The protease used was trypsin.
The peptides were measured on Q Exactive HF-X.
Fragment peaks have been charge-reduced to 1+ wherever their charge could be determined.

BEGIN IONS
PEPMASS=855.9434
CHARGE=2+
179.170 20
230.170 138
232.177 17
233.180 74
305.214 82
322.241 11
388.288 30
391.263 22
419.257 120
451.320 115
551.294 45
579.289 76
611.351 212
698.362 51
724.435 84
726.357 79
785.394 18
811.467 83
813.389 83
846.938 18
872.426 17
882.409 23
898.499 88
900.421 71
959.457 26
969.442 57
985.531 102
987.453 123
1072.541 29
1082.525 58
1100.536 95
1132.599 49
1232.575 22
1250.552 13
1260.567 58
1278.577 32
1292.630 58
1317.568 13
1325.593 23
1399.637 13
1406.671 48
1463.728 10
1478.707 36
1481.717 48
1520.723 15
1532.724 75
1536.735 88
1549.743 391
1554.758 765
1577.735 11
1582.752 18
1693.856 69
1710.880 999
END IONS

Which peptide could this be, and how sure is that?
  [TMTpro]-NC[Carbamidomethyl]FSSSIC[Carbamidomethyl]K[TMTpro], 99%

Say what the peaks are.
whole tag (305.21); a1 (391.26); b1 (419.26); y1 (451.32); a2 (551.29); b2 (579.29); y2 (611.35); a3 (698.36); y3 (724.44); b3 (726.36); a4 (785.39); y4 (811.47); b4 (813.39); precursor-H2O++ (846.94); a5 (872.43); b5-H2O (882.41); y5 (898.50); b5 (900.42); a6 (959.46); b6-H2O (969.44); y6 (985.53); b6 (987.45); a7 (1072.54); b7-H2O (1082.53); b7 (1100.54); y7 (1132.60); a8 (1232.58); b8 (1260.57); y8 (1292.63); precursor (1710.88)

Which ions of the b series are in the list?
b1, b2, b3, b4, b5, b6, b7 and b8.

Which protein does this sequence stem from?
Phospholipase A2 inhibitor LNF2-like (LOC103065631, A0A9F2WIF5), residues 66 to 74.

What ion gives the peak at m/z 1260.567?
The signal at m/z 1260.567 corresponds to b8, namely the first 8 residues (NCFSSSIC), charge 1+.

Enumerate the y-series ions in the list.
y1, y2, y3, y4, y5, y6, y7 and y8.